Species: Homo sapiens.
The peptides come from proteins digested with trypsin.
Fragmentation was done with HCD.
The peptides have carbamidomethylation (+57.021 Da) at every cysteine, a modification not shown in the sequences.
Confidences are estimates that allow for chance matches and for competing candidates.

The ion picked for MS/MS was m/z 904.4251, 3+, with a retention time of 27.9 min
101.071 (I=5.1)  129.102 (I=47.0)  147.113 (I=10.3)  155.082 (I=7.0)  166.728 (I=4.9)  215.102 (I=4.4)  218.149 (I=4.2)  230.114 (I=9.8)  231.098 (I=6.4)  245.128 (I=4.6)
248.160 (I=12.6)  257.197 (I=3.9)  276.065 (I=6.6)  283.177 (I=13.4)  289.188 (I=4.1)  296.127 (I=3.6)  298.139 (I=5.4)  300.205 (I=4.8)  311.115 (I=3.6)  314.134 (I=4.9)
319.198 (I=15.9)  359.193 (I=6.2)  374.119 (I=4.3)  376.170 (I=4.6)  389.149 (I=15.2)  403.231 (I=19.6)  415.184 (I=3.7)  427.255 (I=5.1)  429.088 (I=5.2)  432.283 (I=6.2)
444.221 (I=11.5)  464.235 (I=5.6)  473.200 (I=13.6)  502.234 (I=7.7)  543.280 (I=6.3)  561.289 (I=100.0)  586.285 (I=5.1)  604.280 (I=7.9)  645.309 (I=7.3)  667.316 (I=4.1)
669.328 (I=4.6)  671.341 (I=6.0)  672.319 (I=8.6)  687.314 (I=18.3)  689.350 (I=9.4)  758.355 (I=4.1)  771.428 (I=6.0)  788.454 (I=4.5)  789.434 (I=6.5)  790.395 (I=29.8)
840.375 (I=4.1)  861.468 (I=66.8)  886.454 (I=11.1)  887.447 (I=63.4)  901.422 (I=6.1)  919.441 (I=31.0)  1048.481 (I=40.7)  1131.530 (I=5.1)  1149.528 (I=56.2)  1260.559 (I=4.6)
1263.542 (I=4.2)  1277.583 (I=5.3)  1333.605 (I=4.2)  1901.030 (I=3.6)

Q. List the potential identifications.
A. (carb)-KKPFMLDEEGDTQTEETQPSETK - 0.99

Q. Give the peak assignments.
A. y1 at 147.11, y2 at 248.16, y4 at 464.24, y5 at 561.29, y6 at 689.35, y7 at 790.40, y8 at 919.44, y9 at 1048.48, y10 at 1149.53, y11 at 1277.58, y15(2+) at 840.38, b2 at 300.21, b6 at 788.45, b11 at 1333.61, b11(2+) at 667.32, y1-H2O at 129.10, y3-H2O at 359.19, y5-H2O at 543.28, y6-H2O at 671.34, y6-NH3 at 672.32, y8-H2O at 901.42, y10-H2O at 1131.53, y11-NH3 at 1260.56, b2-NH3 at 283.18, b6-NH3 at 771.43, b7-NH3 at 886.45, int TQ at 230.11, int TE at 231.10, int PF at 245.13, int PSE-H2O at 296.13, int PSE at 314.13, int DEE at 374.12, int PFM at 376.17, int PSET at 415.18, int PFMLD at 604.28, Q immonium at 101.07

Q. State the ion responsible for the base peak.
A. m/z 561.289 is labelled y5, which refers to the last 5 residues (PSETK), charge 1+.